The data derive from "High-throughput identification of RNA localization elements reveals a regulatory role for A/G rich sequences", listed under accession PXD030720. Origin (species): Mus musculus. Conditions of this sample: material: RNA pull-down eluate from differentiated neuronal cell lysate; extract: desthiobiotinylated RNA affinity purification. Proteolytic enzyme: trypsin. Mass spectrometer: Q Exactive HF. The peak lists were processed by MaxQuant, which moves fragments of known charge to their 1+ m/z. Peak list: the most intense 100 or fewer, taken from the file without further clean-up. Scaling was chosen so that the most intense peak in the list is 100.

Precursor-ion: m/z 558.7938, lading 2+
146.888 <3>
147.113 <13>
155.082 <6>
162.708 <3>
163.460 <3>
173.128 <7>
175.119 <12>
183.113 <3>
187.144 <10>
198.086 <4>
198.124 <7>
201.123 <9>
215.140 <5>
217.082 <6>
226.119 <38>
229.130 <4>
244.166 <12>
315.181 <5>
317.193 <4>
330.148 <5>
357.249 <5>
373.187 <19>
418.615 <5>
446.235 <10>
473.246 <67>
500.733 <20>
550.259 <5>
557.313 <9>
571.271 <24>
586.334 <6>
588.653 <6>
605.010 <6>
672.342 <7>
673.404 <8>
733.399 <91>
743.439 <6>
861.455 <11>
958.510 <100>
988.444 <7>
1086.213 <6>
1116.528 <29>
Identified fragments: {"175.12": "y1", "198.12": "PQ-28 internal", "226.12": "PQ internal", "373.19": "PQF internal", "473.25": "y4", "586.33": "y5", "733.40": "y6", "861.46": "y7", "958.51": "y8"}
Best hit: SAPQFIPSNR (confident)
Mods: none; Calculated monoisotopic mass: 1115.5724 Da; Mass error: +0.6 ppm; Explained intensity: 58%; Backbone bonds with an ion: 6 of 9; Protein's organism: Mus musculus